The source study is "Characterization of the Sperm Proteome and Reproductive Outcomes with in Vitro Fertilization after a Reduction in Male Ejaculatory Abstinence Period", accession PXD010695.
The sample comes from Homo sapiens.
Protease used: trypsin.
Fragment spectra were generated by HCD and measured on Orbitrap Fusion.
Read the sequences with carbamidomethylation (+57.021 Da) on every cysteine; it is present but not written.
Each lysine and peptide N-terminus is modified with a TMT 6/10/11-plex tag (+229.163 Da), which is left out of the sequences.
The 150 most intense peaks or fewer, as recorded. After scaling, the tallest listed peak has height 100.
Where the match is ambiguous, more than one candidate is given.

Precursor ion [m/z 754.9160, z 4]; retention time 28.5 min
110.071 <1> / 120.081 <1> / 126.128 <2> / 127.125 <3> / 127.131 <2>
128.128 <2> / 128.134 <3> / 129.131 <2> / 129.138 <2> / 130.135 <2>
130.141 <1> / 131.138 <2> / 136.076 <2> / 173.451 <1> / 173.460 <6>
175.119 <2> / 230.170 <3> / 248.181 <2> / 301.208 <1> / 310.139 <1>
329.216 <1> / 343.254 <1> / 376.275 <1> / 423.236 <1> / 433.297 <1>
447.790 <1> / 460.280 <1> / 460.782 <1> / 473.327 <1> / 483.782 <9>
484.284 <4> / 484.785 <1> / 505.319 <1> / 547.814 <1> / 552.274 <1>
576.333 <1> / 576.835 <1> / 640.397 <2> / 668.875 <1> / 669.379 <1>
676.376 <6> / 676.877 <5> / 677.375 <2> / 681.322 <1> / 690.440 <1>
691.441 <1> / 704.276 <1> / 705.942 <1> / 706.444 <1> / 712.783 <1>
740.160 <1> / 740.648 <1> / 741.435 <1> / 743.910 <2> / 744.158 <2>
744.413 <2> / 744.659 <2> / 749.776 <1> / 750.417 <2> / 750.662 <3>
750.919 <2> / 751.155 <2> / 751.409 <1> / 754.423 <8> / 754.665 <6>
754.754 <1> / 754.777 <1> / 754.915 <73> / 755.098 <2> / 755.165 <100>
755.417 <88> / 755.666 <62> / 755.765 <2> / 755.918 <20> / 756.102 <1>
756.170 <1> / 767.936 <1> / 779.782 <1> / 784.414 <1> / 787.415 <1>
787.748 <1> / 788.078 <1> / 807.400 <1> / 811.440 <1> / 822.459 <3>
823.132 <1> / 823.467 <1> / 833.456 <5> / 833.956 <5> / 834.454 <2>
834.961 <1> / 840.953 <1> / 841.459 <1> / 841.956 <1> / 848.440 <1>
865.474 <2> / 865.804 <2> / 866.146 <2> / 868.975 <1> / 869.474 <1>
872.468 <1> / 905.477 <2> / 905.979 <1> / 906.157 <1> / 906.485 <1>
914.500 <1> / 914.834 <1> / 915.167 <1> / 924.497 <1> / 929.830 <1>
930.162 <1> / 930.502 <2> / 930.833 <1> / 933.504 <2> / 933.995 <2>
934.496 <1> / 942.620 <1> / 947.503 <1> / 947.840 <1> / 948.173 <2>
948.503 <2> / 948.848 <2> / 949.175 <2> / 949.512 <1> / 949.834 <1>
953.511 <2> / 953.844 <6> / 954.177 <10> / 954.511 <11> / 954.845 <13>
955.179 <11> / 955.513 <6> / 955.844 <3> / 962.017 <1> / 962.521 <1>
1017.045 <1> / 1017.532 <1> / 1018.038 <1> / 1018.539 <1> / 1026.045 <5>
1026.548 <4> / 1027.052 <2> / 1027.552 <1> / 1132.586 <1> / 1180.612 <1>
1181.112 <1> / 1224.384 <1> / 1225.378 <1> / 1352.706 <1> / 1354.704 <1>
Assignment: ATVRPPDQLELTDAELKEEFTR, 0.99
Modifications: only the fixed ones; Formula: C127[13C]8H220N32[15N]2O43; Theoretical neutral mass: 3015.6283 Da; Precursor error: +2.2 ppm; Explained intensity: 74%; Cleavages seen: 16 of 21; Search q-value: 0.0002; Source protein: Dynein axonemal intermediate chain 1 (DNAI1, Q9UI46); Neutral mass: 3015.635 Da; Residues the ladder does not order: V3-R4, P5-D7, T12-D13, L16-K17
Fragment ions:
ion	m/z
Imm-F	120.081
reporter	126.128
reporter	127.125
reporter	127.131
reporter	128.128
reporter	128.134
reporter	129.131
reporter	129.138
reporter	130.135
reporter	130.141
reporter	131.138
y1+	175.119
cleaved tag	230.170
b1+	301.208
int(PPD)	310.139
b4++	329.216
y3+	423.236
a3+	473.327
b7++	483.782
b7++ M+1	484.284
b7++ M+2	484.785
b8++	547.814
y4+	552.274
y7++	576.333
y7++ M+1	576.835
b4-NH3+	640.397
b10++	668.875
b10++ M+1	669.379
y9++	676.376
y9++ M+1	676.877
y9++ M+2	677.375
y5+	681.322
precursor-H2O++++	750.417
precursor-NH3++++	750.662
precursor-NH3++++ M+1	750.919
precursor++++	754.915
precursor++++ M+1	755.165
precursor++++ M+2	755.417
precursor++++ M+3	755.666
y11++	784.414
y18+++	787.415
y18+++ M+1	787.748
y18+++ M+2	788.078
b18+++	822.459
b13++	833.456
b13++ M+1	833.956
b13++ M+2	834.454
b13++ M+3	834.961
y12++	840.953
y12++ M+1	841.459
y12++ M+2	841.956
b19+++	865.474
b19+++ M+1	865.804
b19+++ M+2	866.146
b14++	868.975
b14++ M+1	869.474
y20+++	872.468
y13++	905.477
y13++ M+1	905.979
y21+++	906.157
y21+++ M+1	906.485
b20+++	914.500
b20+++ M+1	914.834
b20+++ M+2	915.167
b15++	933.504
b21+++	948.173
b21+++ M+1	948.503
y14-NH3++	953.511
y14++	962.017
y14++ M+1	962.521
y15-H2O++	1017.045
y15-NH3++	1017.532
y15-NH3++ M+1	1018.038
y15-NH3++ M+2	1018.539
y15++	1026.045
y15++ M+1	1026.548
y15++ M+2	1027.052
y15++ M+3	1027.552
y18++	1180.612
y18++ M+1	1181.112